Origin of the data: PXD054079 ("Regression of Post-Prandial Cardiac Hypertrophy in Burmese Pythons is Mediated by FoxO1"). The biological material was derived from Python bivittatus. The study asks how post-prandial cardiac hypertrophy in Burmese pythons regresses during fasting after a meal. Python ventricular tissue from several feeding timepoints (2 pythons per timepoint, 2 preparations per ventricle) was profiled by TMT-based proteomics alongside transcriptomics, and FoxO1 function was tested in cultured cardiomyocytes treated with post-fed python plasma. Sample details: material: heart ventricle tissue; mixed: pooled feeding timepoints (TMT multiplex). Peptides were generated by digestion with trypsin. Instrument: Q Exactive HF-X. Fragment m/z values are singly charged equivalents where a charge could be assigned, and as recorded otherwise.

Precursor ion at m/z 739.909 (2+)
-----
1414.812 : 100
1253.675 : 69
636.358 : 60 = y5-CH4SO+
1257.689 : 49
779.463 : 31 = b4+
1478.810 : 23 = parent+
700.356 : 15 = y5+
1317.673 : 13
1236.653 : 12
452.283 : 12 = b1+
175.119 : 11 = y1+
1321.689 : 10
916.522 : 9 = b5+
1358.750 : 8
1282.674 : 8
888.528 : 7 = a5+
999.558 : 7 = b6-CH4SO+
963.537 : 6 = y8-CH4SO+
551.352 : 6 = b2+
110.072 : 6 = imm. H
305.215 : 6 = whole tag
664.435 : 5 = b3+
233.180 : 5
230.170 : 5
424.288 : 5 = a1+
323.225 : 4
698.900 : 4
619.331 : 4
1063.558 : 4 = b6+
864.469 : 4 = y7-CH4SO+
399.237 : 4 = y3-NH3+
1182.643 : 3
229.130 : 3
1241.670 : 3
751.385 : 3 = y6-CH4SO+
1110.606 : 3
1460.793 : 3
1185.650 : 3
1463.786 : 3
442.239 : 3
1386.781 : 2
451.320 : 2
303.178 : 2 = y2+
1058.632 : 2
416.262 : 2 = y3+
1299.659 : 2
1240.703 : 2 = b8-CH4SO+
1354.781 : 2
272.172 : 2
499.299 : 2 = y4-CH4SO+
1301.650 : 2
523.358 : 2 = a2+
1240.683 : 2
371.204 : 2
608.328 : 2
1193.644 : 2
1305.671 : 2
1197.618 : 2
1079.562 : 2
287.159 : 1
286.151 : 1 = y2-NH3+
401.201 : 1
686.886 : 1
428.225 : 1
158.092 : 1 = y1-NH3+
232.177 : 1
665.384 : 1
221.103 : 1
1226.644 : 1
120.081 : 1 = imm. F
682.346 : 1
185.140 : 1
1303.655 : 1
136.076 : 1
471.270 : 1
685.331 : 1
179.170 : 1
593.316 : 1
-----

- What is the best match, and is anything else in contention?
  * (tmtpro)-FVLDHM(ox)IQR, probability 0.99

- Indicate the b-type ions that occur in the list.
  b1, b2, b3, b4, b5 and b6.

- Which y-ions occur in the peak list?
  y1, y2, y3 and y5.

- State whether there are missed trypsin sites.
  No site was missed.